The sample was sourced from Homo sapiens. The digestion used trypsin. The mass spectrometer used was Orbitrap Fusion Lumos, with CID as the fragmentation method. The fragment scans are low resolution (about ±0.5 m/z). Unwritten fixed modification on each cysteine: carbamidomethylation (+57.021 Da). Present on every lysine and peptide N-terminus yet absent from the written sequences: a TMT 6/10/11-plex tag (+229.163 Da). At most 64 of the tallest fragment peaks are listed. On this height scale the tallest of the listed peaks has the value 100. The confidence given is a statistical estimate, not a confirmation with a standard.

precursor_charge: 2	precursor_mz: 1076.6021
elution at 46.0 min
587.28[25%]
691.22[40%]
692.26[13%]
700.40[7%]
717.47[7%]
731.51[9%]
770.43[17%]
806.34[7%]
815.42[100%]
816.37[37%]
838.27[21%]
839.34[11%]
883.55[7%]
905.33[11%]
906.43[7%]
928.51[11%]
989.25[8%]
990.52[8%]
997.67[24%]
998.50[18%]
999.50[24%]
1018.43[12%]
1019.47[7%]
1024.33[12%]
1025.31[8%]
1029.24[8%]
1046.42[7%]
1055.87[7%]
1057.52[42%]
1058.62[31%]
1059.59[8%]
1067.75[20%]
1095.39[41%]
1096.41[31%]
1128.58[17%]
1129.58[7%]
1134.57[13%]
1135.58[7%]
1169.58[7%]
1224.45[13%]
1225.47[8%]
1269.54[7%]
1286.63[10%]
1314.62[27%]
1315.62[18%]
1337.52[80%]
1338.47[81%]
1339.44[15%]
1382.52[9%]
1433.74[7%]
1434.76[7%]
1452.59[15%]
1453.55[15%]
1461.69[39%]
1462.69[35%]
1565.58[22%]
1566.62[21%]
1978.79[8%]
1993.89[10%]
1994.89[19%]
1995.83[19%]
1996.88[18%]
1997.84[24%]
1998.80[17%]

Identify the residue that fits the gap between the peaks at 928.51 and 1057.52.
Observed 129.01, residue mass 129.04, matched to glutamate (E).

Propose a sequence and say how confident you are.
KLDLEAWFPGSGAFR (high, 99%)

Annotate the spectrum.
587.28 b1, 691.22 y7, 692.26 y7 isotope, 700.40 b2, 731.51 b8^2+, 815.42 b3, 816.37 b3 isotope, 838.27 y8, 839.34 y8 isotope, 928.51 b4, 1024.33 y9, 1025.31 y9 isotope, 1057.52 b5, 1058.62 b5 isotope, 1067.75 prec-18^2+, 1095.39 y10, 1096.41 y10 isotope, 1128.58 b6, 1129.58 b6 isotope, 1224.45 y11, 1225.47 y11 isotope, 1286.63 a7, 1314.62 b7, 1315.62 b7 isotope, 1337.52 y12, 1338.47 y12 isotope, 1433.74 a8, 1452.59 y13, 1453.55 y13 isotope, 1461.69 b8, 1462.69 b8 isotope, 1565.58 y14, 1566.62 y14 isotope

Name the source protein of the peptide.
Serine--tRNA ligase, cytoplasmic (SARS1, P49591), residues 376 to 390.

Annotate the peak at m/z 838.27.
The peak at m/z 838.27 comes from y8, that is, the last 8 residues (FPGSGAFR), charge 1+.